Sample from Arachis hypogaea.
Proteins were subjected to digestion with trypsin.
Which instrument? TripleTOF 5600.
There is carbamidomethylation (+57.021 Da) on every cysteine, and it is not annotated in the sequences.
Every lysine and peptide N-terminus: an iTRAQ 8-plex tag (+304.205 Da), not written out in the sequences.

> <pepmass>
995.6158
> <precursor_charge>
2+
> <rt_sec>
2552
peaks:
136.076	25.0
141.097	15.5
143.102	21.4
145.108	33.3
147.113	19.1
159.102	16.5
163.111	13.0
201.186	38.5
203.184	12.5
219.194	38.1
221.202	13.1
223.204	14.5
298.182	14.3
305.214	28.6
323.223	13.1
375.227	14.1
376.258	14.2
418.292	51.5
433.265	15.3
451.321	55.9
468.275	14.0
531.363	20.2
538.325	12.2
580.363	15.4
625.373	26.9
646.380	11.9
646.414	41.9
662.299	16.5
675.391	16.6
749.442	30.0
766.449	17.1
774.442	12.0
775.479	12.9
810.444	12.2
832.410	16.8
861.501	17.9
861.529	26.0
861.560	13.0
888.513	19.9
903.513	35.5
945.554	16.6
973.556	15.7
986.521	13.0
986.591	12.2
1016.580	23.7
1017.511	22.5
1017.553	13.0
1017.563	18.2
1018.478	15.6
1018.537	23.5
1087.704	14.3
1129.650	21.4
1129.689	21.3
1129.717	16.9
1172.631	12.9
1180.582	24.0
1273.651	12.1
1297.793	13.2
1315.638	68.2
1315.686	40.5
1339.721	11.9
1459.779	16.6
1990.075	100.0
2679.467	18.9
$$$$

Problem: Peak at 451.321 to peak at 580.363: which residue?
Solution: The difference is 129.042, which corresponds to glutamate (E), residue mass 129.043.

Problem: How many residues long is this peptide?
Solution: Residue count: 12.

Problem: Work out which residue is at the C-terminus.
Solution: The residue is lysine (K).

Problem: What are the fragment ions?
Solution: y1 +K = 451.321, y2 +E = 580.363, y5 +PAL = 861.529, y7 +IL = 1087.704, b1 +L = 418.292, b3 +LD = 646.414, b5 +QE = 903.513, b6 +I = 1016.580, b7 +L = 1129.689, precursor-H2O²⁺ = 986.591, cleaved tag = 305.214

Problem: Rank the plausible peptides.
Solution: LLDQEILPALEK, probability 99%

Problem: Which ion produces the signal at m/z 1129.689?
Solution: m/z 1129.689: b7, the first 7 residues (LLDQEIL), charge 1+.

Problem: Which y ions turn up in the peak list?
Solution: y1, y2, y5 and y7.

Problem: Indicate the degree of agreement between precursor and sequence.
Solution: The error is +10.0 ppm, given a calculated m/z of 995.6059.